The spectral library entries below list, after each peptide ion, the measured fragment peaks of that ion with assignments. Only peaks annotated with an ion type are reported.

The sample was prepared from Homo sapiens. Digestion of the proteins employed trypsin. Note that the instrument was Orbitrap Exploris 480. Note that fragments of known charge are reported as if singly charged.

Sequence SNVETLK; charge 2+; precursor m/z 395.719
129.102 36 y1-18
130.086 32 y1-17
147.113 73 y1
174.087 14 a2
184.072 2 b2-18
185.056 29 b2-17
186.124 6 internal-NV-28
187.144 11 internal-TL-28
201.123 4 internal-VE-28
202.082 100 b2
213.087 7 internal-ET-18
214.119 3 internal-NV
215.139 7 internal-TL
229.118 12 internal-VE
231.097 3 internal-ET
242.186 3 y2-18
260.197 29 y2
284.124 6 b3-17
295.182 3 y5^2
301.152 6 b3
312.155 6 internal-VET-18
330.166 13 internal-VET
343.234 3 y3-18
361.245 62 y3
387.205 7 prec-17^2
413.166 5 b4-17
472.277 26 y4-18
490.287 56 y4
514.215 3 b5-17
571.345 8 y5-18
589.355 83 y5
686.371 33 y6-17
703.398 17 y6
Probability: 99%

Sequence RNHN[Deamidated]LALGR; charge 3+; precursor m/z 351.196
110.071 66 immonium H
112.087 22 immonium R-17
157.108 15 y1-18
158.092 18 y1-17
175.119 59 y1
195.604 8 b3-18^2
204.609 36 b3^2
215.114 19 y2-17
232.140 32 y2
253.609 18 b4-17^2
262.122 100 b4^2
271.151 41 b2
318.664 11 b5^2
328.198 11 y3-17
345.224 51 y3
380.216 23 a3
391.184 8 b3-17
408.211 37 b3
416.261 85 y4
523.239 23 b4
529.346 69 y5
644.372 12 y6
Probability: 99%

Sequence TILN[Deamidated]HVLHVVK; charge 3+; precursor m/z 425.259
147.113 17 y1
187.144 85 a2
215.139 8 b2
225.098 4 internal-N[Deamidated]H-28
237.135 3 internal-HV
246.181 8 y2
253.093 3 internal-N[Deamidated]H
350.219 7 internal-HVL
366.177 4 internal-LN[Deamidated]H
416.262 100 y7^2
449.287 4 internal-VLHV
473.777 10 y8^2
482.308 4 y4
530.319 10 y9^2
595.392 8 y5
694.461 9 y6
946.547 4 y8
Probability: 99%